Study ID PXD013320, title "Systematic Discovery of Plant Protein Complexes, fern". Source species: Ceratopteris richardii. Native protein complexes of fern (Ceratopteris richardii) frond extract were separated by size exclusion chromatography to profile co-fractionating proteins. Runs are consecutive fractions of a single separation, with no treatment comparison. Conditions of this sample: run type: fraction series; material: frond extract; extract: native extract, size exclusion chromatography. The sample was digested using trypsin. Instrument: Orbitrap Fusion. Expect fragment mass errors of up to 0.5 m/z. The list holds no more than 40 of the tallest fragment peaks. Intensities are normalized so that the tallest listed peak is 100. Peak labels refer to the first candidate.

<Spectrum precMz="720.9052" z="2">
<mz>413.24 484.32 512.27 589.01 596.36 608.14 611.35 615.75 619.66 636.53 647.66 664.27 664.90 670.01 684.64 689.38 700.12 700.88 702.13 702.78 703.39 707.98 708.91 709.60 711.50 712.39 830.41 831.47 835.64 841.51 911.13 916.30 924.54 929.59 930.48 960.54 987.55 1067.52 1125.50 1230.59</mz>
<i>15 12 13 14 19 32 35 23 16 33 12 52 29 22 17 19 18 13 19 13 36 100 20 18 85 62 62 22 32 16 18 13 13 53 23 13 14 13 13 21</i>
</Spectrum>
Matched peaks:
830.41: y_8
929.59: y_9 +V
1230.59: y_12 +SDV
615.75: y_12^2
664.27: y_13^2 +P
413.24: b_4
512.27: b_5 +V
611.35: b_6 +V
484.32: a_5
711.50: precursor-18^2
831.47: y_8 isotope
930.48: y_9 isotope
Candidate: LPSDVVGNIQSAIK (confidence 90%)
Mods: none
Calculated monoisotopic mass: 1439.7984 Da
Matched intensity: 39%
Species: Ceratopteris richardii
Precursor neutral mass: 1439.796 Da